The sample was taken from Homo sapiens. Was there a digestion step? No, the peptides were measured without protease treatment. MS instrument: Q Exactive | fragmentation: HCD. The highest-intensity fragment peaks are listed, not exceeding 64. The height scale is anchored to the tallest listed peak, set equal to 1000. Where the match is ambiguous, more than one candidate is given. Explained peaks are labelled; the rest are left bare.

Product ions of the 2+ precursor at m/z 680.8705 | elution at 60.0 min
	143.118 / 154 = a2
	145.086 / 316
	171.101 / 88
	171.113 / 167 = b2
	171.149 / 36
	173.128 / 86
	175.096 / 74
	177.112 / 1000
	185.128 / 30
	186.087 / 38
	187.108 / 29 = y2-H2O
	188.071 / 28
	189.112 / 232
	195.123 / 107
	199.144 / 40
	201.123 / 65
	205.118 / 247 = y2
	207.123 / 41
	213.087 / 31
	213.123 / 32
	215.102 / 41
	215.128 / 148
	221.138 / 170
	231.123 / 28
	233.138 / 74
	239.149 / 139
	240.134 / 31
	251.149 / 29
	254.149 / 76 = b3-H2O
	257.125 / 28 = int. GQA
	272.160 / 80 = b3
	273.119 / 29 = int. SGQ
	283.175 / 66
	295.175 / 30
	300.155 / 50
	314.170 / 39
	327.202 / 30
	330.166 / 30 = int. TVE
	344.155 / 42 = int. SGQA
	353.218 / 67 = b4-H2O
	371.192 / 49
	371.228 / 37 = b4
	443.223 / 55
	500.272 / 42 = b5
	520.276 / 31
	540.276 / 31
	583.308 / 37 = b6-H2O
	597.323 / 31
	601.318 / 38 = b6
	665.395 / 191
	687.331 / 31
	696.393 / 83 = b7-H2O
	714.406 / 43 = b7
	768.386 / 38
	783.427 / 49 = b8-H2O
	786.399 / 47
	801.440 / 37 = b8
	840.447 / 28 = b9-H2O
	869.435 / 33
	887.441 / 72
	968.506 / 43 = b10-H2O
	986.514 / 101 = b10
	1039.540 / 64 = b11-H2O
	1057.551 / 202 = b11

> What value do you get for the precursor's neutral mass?
With 1.00728 as the proton mass, (m/z − 1.00728) × 2 = 1359.726 Da.

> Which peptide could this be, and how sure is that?
AVTVETLSGQAVVS
How sure: 99%

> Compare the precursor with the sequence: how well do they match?
m/z (calc) = 680.8696; error = +1.4 ppm.

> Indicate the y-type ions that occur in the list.
y2.